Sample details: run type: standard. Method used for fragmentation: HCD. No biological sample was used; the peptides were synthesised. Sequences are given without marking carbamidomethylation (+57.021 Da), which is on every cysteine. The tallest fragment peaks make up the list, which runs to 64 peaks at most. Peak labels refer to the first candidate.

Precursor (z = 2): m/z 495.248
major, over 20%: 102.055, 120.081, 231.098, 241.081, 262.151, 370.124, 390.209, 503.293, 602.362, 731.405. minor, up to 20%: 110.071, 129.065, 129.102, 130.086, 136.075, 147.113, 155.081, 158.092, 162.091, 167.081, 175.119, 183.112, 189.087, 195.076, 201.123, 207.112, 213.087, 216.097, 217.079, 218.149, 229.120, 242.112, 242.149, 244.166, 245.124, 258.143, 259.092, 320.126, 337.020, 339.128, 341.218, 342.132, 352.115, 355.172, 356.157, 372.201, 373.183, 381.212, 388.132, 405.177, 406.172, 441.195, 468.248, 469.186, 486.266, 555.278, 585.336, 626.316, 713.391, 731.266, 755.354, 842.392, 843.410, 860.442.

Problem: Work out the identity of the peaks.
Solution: 175.12 (y1+ +R) | 262.15 (y2+ +S) | 390.21 (y3+ +Q) | 503.29 (y4+ +L) | 602.36 (y5+ +V) | 731.41 (y6+ +E) | 860.44 (y7+ +E) | 259.09 (b2+ +EE) | 388.13 (b3+ +E) | 158.09 (y1-NH3+) | 245.12 (y2-NH3+) | 372.20 (y3-H2O+) | 373.18 (y3-NH3+) | 486.27 (y4-NH3+) | 585.34 (y5-NH3+) | 713.39 (y6-H2O+) | 241.08 (b2-H2O+) | 370.12 (b3-H2O+) | 102.06 (a1+) | 231.10 (a2+) | 201.12 (EV-CO internal) | 216.10 (QS internal) | 229.12 (EV internal) | 242.15 (LQ internal) | 341.22 (VLQ internal)

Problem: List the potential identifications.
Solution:
1. EEEVLQSR (99%)

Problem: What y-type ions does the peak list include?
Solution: y1, y2, y3, y4, y5, y6 and y7.